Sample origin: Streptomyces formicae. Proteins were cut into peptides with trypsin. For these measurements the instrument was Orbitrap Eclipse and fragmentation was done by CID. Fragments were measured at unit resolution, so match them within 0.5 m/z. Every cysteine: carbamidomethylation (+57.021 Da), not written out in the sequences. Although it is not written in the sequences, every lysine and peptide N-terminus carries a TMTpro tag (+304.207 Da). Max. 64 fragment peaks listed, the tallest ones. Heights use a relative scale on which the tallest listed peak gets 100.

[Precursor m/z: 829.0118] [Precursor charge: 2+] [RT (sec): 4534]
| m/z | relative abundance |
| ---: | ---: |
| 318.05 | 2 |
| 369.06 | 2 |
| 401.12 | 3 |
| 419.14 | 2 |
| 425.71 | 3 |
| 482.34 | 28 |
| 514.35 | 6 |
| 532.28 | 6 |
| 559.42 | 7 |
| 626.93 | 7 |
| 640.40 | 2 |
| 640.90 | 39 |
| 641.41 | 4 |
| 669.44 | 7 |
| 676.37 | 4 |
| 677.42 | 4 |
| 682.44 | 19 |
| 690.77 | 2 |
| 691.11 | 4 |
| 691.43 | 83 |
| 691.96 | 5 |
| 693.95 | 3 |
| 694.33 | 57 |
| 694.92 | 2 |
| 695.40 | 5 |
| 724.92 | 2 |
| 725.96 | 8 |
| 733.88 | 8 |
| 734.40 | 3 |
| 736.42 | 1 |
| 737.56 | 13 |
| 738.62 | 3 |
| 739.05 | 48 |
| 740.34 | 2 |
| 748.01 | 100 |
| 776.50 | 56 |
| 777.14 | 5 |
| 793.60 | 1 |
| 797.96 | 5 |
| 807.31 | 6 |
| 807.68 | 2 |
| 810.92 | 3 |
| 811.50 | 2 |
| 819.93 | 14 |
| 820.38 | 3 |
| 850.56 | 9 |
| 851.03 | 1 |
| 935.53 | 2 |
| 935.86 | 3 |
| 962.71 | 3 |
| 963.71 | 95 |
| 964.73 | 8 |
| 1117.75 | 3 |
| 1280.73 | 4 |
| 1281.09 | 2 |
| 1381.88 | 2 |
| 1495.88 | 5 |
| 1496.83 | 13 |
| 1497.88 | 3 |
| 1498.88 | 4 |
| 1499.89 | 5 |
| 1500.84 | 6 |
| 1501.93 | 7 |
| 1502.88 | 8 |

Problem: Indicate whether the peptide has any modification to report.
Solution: None to report.

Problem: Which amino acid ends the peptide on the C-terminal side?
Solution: S (serine).

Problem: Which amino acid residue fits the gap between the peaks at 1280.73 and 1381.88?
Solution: The gap comes to 101.15. The residue that fits is threonine (T), residue mass 101.05.

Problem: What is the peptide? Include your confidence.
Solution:
1) KLLPGYTIGS [almost certain]

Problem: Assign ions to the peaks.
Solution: y7 (694.33), b1 (737.56), b2 (850.56), b3 (963.71), b5 (1117.75), b6 (1280.73), b6++ (640.90), b7 (1381.88), b7++ (691.43), b8++ (748.01), b9++ (776.50), y7-H2O (676.37), b7-H2O++ (682.44), b8-H2O++ (739.05), prec-H2O++ (819.93), b1 isotope (738.62), b3 isotope (964.73)

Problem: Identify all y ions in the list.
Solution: y7.

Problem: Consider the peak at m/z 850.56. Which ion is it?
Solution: The ion observed at m/z 850.56 is b2. It represents the first 2 residues (KL), charge 1+.

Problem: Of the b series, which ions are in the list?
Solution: b1, b2, b3, b5, b6, b7, b8 and b9.